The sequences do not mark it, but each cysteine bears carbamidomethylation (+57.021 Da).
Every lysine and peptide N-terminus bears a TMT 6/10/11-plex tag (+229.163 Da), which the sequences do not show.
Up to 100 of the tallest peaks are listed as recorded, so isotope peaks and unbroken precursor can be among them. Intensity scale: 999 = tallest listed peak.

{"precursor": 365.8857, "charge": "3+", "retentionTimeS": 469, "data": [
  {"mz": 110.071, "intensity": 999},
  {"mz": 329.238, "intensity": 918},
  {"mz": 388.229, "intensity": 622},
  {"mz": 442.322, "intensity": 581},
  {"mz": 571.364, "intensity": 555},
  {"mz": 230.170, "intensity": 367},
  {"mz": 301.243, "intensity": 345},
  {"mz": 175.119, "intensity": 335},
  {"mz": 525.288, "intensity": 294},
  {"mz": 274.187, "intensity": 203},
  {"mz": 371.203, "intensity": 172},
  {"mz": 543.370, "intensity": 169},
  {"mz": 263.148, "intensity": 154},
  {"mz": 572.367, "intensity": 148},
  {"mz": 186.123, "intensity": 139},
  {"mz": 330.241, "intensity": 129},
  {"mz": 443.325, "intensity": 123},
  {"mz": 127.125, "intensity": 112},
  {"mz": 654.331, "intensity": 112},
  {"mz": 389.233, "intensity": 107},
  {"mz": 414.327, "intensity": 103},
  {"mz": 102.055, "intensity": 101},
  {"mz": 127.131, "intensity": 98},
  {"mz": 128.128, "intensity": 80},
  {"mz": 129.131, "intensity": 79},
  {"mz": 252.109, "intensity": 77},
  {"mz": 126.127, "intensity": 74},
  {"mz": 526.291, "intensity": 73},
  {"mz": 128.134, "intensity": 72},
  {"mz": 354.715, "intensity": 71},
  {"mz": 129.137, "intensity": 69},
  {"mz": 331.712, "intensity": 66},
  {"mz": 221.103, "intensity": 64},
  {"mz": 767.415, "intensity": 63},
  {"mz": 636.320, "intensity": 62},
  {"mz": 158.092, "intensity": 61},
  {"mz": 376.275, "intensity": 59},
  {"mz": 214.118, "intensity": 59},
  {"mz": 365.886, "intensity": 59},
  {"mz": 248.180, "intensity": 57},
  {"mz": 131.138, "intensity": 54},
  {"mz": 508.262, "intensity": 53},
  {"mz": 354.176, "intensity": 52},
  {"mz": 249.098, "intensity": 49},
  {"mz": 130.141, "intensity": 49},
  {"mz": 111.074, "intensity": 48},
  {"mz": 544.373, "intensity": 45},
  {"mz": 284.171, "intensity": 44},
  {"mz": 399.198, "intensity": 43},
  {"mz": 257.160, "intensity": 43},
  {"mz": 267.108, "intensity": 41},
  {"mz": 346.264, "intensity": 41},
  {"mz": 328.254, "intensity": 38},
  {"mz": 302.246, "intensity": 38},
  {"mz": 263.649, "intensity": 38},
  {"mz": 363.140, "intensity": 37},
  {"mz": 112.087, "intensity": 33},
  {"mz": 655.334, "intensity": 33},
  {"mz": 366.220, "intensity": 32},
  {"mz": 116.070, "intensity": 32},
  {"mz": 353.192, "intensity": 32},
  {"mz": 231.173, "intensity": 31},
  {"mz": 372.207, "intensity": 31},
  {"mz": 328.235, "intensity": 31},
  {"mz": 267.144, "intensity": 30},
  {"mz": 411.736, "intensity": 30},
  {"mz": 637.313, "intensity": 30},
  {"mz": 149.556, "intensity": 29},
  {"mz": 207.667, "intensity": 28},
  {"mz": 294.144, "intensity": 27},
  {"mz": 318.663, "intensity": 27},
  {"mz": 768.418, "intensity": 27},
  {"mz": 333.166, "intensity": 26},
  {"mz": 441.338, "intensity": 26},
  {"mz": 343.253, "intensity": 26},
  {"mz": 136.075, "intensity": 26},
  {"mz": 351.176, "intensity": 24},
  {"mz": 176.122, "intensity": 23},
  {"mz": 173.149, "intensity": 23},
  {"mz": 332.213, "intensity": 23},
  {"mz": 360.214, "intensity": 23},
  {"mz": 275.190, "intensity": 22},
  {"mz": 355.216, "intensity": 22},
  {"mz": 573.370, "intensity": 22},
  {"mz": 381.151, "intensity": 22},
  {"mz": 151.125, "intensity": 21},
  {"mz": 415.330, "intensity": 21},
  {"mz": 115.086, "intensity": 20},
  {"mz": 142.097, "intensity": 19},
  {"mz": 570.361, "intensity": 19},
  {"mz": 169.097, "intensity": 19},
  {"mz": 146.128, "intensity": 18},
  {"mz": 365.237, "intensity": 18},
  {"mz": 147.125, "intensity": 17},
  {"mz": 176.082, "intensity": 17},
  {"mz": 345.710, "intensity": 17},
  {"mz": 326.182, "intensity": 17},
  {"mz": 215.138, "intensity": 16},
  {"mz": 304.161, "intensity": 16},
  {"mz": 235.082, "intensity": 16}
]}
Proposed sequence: VIEHNVR
Confidence: almost certain
Close rivals: n/a
Modifications: only the fixed ones; Molecular formula: C45[13C]4H83N14[15N]O13; Precursor error: -4.2 ppm; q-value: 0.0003; Protein match: 26S proteasome regulatory subunit rpn5-like protein (CTHT_0014020, G0S1L4); Residues whose order the peaks leave open: none
Fragment annotation:
102.055 → immonium E
110.071 → immonium H
111.074 → immonium H iso1
112.087 → immonium R-NH3
126.127 → reporter ion
127.125 → reporter ion
127.131 → reporter ion
128.128 → reporter ion
128.134 → reporter ion
129.131 → reporter ion
129.137 → reporter ion
130.141 → reporter ion
131.138 → reporter ion
158.092 → y1-NH3
175.119 → y1
176.122 → y1 iso1
186.123 → int. NV-CO
214.118 → int. NV
230.170 → whole tag
231.173 → whole tag iso1
249.098 → int. EH-H2O
252.109 → int. HN
257.160 → y2-NH3
263.148 → y4²⁺
263.649 → y4²⁺ iso1
267.108 → int. EH
274.187 → y2
275.190 → y2 iso1
301.243 → a1
302.246 → a1 iso1
318.663 → y5-H2O²⁺
329.238 → b1
330.241 → b1 iso1
345.710 → b4-H2O²⁺
351.176 → int. HNV
354.715 → b4²⁺
355.216 → b4²⁺ iso1
360.214 → precursor-NH3³⁺
363.140 → int. EHN-H2O
365.886 → precursor³⁺
366.220 → precursor³⁺ iso1
371.203 → y3-NH3
372.207 → y3-NH3 iso1
381.151 → int. EHN
388.229 → y3
389.233 → y3 iso1
411.736 → b5²⁺
414.327 → a2
415.330 → a2 iso1
442.322 → b2
443.325 → b2 iso1
508.262 → y4-NH3
525.288 → y4
526.291 → y4 iso1
543.370 → a3
544.373 → a3 iso1
571.364 → b3
572.367 → b3 iso1
573.370 → b3 iso2
636.320 → y5-H2O
654.331 → y5
655.334 → y5 iso1
767.415 → y6
768.418 → y6 iso1

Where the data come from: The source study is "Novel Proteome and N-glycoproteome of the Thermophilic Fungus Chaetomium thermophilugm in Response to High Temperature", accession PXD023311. Material from Thermochaetoides thermophila was analysed. Conditions of this sample: strain: CGMCC 3.17990; material: mycelium; medium: CCM medium; time: 3 days growth; temperature: 30, 50 and 55 °C mixed in one TMT set; fraction: 1. Proteins were cut into peptides with trypsin. Instrument = Q Exactive Plus; fragmentation = HCD.